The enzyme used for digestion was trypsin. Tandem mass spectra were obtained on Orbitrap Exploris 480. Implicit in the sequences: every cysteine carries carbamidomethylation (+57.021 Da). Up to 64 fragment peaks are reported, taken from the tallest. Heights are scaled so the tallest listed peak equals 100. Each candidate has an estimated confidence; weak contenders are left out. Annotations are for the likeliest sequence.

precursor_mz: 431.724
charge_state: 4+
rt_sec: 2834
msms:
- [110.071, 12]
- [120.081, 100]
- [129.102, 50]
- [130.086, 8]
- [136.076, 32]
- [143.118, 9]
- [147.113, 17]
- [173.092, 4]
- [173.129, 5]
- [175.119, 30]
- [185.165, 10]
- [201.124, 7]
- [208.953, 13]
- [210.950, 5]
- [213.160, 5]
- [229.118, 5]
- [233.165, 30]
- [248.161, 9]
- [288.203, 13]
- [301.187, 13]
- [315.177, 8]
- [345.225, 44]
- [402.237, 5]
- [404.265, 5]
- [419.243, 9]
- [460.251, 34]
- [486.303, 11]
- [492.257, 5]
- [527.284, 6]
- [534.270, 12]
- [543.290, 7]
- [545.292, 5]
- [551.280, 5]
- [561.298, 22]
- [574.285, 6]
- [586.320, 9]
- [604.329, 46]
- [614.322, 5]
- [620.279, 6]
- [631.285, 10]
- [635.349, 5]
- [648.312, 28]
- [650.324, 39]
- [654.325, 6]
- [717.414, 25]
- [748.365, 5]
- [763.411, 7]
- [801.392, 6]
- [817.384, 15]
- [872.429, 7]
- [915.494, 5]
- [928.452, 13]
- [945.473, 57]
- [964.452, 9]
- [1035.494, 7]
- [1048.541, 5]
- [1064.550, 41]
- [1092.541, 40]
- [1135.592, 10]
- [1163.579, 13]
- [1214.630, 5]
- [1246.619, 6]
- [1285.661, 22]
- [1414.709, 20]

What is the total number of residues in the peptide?
It contains 15 residues.

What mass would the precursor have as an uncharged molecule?
It is 1722.867 Da, since (m/z − 1.00728) × 4 gives that value.

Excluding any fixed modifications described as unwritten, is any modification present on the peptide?
No modification to report.

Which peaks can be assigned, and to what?
  120.081 imm. F
  136.076 imm. Y
  173.092 AT internal
  175.119 y1
  288.203 y2
  345.225 y3
  460.251 y4
  543.290 y5-H2O
  561.298 y5
  614.322 y6-H2O
  928.452 b8-NH3
  945.473 b8
  1064.550 a9
  1092.541 b9
  1135.592 a10
  1163.579 b10
  1214.630 y11-H2O
  1246.619 b11-H2O
  1285.661 y12-H2O
  1414.709 y13-H2O

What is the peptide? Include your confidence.
KYEAARPEFATDGIR 99%
Likely interfering peptide: SKVETVNDMIR, charge 3, m/z 431.23; its peaks: y3 419.243, y4 534.270, b5 545.292, y5 648.312